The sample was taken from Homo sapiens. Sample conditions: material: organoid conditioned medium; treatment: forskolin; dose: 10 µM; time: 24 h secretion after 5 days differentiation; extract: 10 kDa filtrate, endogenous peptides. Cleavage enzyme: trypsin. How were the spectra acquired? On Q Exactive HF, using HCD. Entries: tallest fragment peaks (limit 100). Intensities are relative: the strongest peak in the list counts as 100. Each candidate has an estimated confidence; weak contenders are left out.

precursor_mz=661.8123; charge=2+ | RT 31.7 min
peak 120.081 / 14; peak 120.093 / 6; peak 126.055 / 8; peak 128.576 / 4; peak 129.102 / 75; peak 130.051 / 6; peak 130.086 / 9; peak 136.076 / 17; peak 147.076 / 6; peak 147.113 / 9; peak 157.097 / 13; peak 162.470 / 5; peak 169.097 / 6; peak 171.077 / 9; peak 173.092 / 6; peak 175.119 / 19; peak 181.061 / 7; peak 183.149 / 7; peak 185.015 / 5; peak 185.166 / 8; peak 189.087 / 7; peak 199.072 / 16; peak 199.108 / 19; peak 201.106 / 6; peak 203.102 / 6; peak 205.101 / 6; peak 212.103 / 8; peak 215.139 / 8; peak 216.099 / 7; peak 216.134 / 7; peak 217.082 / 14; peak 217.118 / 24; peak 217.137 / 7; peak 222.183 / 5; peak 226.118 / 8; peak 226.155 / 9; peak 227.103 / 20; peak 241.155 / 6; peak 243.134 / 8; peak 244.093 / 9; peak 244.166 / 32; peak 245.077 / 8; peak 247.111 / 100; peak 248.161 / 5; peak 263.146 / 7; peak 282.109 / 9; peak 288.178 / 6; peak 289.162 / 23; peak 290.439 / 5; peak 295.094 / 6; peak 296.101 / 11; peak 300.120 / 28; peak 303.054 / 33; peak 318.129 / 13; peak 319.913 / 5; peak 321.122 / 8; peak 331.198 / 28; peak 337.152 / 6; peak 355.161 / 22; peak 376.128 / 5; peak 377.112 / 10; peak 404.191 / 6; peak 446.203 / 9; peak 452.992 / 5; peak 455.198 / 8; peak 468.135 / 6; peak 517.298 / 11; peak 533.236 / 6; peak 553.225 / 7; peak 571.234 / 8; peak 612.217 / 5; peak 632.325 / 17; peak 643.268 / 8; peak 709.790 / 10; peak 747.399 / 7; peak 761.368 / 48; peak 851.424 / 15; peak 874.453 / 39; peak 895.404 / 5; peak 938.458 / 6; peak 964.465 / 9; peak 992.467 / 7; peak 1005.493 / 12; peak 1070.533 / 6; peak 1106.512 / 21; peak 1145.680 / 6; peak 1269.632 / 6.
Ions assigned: y1 147.113; y2 244.166; y3 331.198; y5 517.298; y6 632.325; y7 761.368; y8 874.453; y9 1005.493; b2 217.082; b3 318.129; y1-H2O 129.102; y1-NH3 130.086; y2-H2O 226.155; b2-H2O 199.072; b3-H2O 300.120; a2 189.087
Best match: ESTMLEDSVSPK (confidence 0.99)
Error: +2.2 ppm; Explained intensity: 33%; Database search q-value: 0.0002; Protein: Talin-1 (TLN1, Q9Y490); Neutral mass: 1321.610 Da; Residues the ladder does not order: E1-S2, S8-V9